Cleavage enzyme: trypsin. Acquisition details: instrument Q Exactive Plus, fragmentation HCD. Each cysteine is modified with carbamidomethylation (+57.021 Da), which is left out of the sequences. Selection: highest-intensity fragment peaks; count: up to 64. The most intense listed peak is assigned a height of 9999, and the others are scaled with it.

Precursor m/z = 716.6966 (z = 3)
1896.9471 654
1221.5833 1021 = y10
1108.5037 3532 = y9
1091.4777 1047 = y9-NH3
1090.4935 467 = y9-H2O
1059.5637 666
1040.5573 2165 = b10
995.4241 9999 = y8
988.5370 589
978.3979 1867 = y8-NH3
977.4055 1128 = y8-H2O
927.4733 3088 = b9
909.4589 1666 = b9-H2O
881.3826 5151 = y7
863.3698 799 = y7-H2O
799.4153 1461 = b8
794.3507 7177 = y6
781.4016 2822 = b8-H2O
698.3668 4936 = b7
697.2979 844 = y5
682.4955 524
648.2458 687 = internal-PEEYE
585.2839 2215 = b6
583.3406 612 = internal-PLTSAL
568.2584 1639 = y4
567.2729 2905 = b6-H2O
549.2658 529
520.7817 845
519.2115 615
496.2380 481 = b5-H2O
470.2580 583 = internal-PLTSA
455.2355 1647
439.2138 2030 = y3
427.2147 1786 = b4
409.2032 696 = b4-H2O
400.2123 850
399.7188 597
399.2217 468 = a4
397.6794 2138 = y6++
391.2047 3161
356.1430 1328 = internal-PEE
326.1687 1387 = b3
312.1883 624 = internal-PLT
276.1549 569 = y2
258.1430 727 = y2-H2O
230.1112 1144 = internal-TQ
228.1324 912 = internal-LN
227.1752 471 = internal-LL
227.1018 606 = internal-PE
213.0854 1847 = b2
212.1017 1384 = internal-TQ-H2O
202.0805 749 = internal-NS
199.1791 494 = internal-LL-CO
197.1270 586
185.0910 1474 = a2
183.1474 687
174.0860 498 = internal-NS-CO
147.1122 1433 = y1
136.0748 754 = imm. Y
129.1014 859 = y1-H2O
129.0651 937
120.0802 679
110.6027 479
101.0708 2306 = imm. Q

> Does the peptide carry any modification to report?
No, none to report.

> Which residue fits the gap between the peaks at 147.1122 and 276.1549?
The observed gap, 129.0427, agrees with the residue mass of glutamate (E), 129.0426.

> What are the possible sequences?
DPLTSALTQLLNSPEEYEK (almost certain, 98%)

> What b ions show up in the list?
b2, b3, b4, b6, b7, b8, b9 and b10.

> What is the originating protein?
SHSP domain-containing protein (AXG93_2912s1170, A0A176WFV3), residues 41 to 59; the same sequence is also encoded elsewhere (other genes: 2).

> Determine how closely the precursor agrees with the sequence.
The mass error is +2.1 ppm, as the calculated m/z is 716.6951.

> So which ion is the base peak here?
You are looking at y8 at m/z 995.4241, which corresponds to the last 8 residues (NSPEEYEK), charge 1+.